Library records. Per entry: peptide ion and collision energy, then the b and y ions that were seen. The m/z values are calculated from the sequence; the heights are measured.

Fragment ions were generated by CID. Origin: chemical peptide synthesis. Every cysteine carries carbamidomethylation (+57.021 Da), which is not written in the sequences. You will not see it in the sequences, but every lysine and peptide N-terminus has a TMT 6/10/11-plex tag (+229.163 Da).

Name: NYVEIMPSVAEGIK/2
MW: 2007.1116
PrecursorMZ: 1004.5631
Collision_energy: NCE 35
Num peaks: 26
344.213 10 b1
376.276 14 y1
489.360 3 y2
507.276 23 b2
546.381 26 y3
606.345 25 b3
675.424 9 y4
735.387 77 b4
746.461 19 y5
845.529 5 y6
848.472 78 b5
932.561 7 y7
979.512 59 b6
1029.614 100 y8
1076.565 1 b7
1160.655 52 y9
1163.597 3 b8
1262.665 5 b9
1273.739 25 y10
1333.702 5 b10
1402.781 24 y11
1462.745 8 b11
1501.850 11 y12
1519.766 3 b12
1632.850 6 b13
1664.913 5 y13

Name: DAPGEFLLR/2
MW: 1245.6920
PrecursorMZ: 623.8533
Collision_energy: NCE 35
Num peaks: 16
175.119 2 y1
288.203 4 y2
345.197 97 b1
401.287 3 y3
416.234 56 b2
513.287 3 b3
548.355 86 y4
570.308 10 b4
677.398 2 y5
699.351 92 b5
734.420 5 y6
831.472 85 y7
846.419 57 b6
902.509 100 y8
959.504 56 b7
1072.588 35 b8

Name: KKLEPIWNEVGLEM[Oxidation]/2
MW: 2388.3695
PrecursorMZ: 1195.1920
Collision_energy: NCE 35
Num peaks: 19
564.270 2 y5
587.428 4 b1
792.018 10 b7^2
807.355 1 y7
849.039 26 b8^2
913.561 46 b9^2
944.686 9 b2
963.095 40 b10^2
991.606 38 b11^2
993.435 3 y8
1048.148 29 b12^2
1057.770 23 b3
1112.669 100 b13^2
1283.865 1 b5
1396.949 14 b6
1583.029 6 b7
1697.072 3 b8
1826.114 4 b9
1925.183 2 b10